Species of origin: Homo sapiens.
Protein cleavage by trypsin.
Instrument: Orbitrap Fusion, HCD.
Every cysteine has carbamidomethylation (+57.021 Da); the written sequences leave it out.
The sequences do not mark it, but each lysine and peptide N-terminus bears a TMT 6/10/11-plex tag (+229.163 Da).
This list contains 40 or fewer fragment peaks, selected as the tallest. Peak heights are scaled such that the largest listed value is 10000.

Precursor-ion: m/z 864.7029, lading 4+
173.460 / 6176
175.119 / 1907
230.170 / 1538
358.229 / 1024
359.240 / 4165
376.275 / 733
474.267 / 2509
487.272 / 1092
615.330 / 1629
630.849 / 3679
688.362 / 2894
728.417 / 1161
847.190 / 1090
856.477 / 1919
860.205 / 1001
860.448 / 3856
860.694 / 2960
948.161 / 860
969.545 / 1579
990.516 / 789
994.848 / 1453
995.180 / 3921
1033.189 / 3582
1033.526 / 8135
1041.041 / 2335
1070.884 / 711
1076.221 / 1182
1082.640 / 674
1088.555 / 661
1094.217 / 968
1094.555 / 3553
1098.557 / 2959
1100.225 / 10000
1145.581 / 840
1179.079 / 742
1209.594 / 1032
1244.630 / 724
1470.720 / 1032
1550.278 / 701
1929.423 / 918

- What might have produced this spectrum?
  QEQLQLINNQLREEDDKWQDDLAR
Confidence: 99%
Competing matches: none in contention

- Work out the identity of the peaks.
    175.119 y1
  230.170 intact tag
  358.229 b1
  359.240 y3
  474.267 y4
  487.272 b2
  615.330 b3
  630.849 y8²⁺
  688.362 y9²⁺
  728.417 b4
  856.477 b5
  860.205 precursor-H2O⁴⁺
  860.448 precursor-NH3⁴⁺
  860.694 precursor-NH3⁴⁺ isotope
  990.516 y22³⁺
  994.848 b20³⁺
  995.180 b20³⁺ isotope
  1033.189 b21³⁺
  1033.526 y23³⁺
  1041.041 b15²⁺
  1070.884 b22³⁺
  1082.640 b7
  1094.555 b23³⁺
  1098.557 b16²⁺
  1179.079 y17-NH3²⁺